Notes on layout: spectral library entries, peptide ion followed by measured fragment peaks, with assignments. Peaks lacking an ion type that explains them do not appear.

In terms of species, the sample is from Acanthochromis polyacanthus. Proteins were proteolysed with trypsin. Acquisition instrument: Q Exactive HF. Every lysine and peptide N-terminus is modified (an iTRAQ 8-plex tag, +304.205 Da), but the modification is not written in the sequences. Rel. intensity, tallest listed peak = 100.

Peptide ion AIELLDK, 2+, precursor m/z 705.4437
```text
376.248 = 100 b(1),
451.316 = 86 y(1),
305.210 = 58 intact tag,
489.331 = 37 b(2),
618.371 = 36 b(3),
731.458 = 28 b(4),
959.571 = 27 b(6),
679.422 = 16 y(3),
921.549 = 15 y(5),
844.544 = 14 b(5),
566.349 = 11 y(2),
1034.633 = 8 y(6),
461.336 = 8 a(2),
348.253 = 7 a(1)
```
How sure: 95%

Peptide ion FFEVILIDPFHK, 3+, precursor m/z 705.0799
```text
110.072 = 100 H immonium,
451.317 = 91 y(1),
827.454 = 87 b(4),
728.390 = 78 b(3),
940.536 = 59 b(5),
832.494 = 59 y(4),
588.371 = 42 y(2),
1053.617 = 36 b(6),
305.211 = 32 intact tag,
452.277 = 24 b(1),
1281.738 = 23 b(8),
599.345 = 13 b(2),
102.056 = 11 E immonium,
947.524 = 11 y(5),
700.401 = 9 a(3)
```
How sure: 99%